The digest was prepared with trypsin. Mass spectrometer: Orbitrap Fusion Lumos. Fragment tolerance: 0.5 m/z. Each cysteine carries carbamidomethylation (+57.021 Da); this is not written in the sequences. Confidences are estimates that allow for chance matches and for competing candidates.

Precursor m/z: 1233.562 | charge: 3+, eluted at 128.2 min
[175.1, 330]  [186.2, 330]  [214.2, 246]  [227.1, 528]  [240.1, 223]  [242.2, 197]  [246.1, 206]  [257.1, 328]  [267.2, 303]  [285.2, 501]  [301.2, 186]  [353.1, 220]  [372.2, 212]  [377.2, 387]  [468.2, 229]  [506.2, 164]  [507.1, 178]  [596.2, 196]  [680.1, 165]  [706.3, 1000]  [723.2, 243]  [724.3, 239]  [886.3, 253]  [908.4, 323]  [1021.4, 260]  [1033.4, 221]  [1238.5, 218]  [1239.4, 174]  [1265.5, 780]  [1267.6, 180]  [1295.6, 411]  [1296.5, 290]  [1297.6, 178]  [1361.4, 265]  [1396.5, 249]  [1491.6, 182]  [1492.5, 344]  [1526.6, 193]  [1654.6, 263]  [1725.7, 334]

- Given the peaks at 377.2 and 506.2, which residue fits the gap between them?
  Between the peaks lies a gap of 129.0, matching glutamate (E), for which the residue mass is 129.0.

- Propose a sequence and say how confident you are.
  NAVMVAHYYTDPEIQQLAEETGGCISDSLEMAR
Estimated confidence: 0.99
Other candidates: none in contention

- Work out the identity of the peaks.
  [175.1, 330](y1)  [186.2, 330](b2)  [214.2, 246](unassigned)  [227.1, 528](unassigned)  [240.1, 223](unassigned)  [242.2, 197](unassigned)  [246.1, 206](y2)  [257.1, 328](a3)  [267.2, 303](b3-H2O)  [285.2, 501](b3)  [301.2, 186](unassigned)  [353.1, 220](unassigned)  [372.2, 212](unassigned)  [377.2, 387](y3)  [468.2, 229](unassigned)  [506.2, 164](y4)  [507.1, 178](unassigned)  [596.2, 196](unassigned)  [680.1, 165](unassigned)  [706.3, 1000](y6)  [723.2, 243](b7)  [724.3, 239](unassigned)  [886.3, 253](b8)  [908.4, 323](y8)  [1021.4, 260](y9)  [1033.4, 221](unassigned)  [1238.5, 218](y11)  [1239.4, 174](y11 13C)  [1265.5, 780](b11)  [1267.6, 180](unassigned)  [1295.6, 411](y12)  [1296.5, 290](y12 13C)  [1297.6, 178](unassigned)  [1361.4, 265](unassigned)  [1396.5, 249](y13)  [1491.6, 182](b13)  [1492.5, 344](unassigned)  [1526.6, 193](unassigned)  [1654.6, 263](y15)  [1725.7, 334](y16)

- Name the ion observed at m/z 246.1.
  m/z 246.1 represents y2, namely the last 2 residues (AR), charge 1+.

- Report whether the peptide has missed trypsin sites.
  Missed sites: 0.